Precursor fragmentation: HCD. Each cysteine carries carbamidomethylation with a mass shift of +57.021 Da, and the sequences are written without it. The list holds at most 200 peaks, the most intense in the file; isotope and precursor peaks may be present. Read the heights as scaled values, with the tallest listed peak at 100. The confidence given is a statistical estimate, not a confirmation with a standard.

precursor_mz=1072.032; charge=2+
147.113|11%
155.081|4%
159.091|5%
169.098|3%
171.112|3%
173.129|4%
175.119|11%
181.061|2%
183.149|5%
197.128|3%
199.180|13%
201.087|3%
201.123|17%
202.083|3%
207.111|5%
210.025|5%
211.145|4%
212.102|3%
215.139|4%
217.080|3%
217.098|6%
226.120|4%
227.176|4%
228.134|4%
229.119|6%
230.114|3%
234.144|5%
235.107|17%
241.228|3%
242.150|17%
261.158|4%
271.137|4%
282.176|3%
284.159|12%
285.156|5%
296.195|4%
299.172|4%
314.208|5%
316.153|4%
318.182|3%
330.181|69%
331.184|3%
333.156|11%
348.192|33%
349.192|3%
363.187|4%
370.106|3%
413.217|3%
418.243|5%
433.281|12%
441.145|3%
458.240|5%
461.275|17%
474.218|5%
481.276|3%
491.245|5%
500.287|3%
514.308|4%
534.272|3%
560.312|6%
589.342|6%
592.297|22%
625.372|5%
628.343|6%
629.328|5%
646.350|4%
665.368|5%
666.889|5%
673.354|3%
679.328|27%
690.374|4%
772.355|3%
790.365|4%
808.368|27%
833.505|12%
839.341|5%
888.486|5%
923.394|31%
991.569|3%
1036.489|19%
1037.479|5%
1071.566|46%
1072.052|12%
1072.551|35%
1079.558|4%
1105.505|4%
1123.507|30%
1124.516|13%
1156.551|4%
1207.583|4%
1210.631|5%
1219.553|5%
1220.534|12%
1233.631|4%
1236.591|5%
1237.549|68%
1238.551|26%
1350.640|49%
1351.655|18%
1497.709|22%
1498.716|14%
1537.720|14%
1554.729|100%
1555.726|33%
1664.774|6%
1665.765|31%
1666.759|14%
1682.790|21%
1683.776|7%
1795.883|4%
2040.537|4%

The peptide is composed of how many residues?
19 residues.

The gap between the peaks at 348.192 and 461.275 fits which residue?
The two peaks differ by 113.083; this matches leucine or isoleucine (L/I), residue mass 113.084.

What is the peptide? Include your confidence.
  FSLLQGFINSLDESTQESK (prob. 0.99)

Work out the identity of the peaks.
147.113 y1; 173.129 int(SL-CO); 199.180 int(LL-CO); 201.123 int(SL); 202.083 int(NS); 207.111 a2; 212.102 int(TQ-H2O); 217.080 int(ES); 217.098 b2-H2O; 227.176 int(LL); 228.134 int(IN); 229.119 int(LD); 230.114 int(TQ); 234.144 y2; 235.107 b2; 242.150 int(LQ); 261.158 int(FI); 296.195 int(SLL-H2O); 299.172 int(LQG); 314.208 int(SLL); 316.153 int(SLD); 318.182 int(GFI); 330.181 b3-H2O; 331.184 b3-H2O 13C; 333.156 int(QGF); 348.192 b3; 349.192 b3 13C; 363.187 y3; 433.281 a4; 461.275 b4; 474.218 y4-NH3; 491.245 y4; 589.342 b5; 592.297 y5; 628.343 b6-H2O; 629.328 b6-NH3; 646.350 b6; 679.328 y6; 790.365 y7-H2O; 808.368 y7; 923.394 y8; 1036.489 y9; 1105.505 y10-H2O; 1123.507 y10; 1124.516 y10 13C; 1219.553 y11-H2O; 1220.534 y11-NH3; 1237.549 y11; 1238.551 y11 13C; 1350.640 y12; 1351.655 y12 13C; 1497.709 y13; 1498.716 y13 13C; 1554.729 y14; 1555.726 y14 13C; 1664.774 y15-H2O; 1665.765 y15-NH3; 1666.759 y15-NH3 13C; 1682.790 y15; 1795.883 y16

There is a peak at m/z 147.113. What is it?
The identity of the m/z 147.113 peak is y1: the last residue (K), charge 1+.

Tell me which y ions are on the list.
y1, y2, y3, y4, y5, y6, y7, y8, y9, y10, y11, y12, y13, y14, y15 and y16.

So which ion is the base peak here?
Assignment for m/z 1554.729: y14, i.e. the last 14 residues (GFINSLDESTQESK), charge 1+.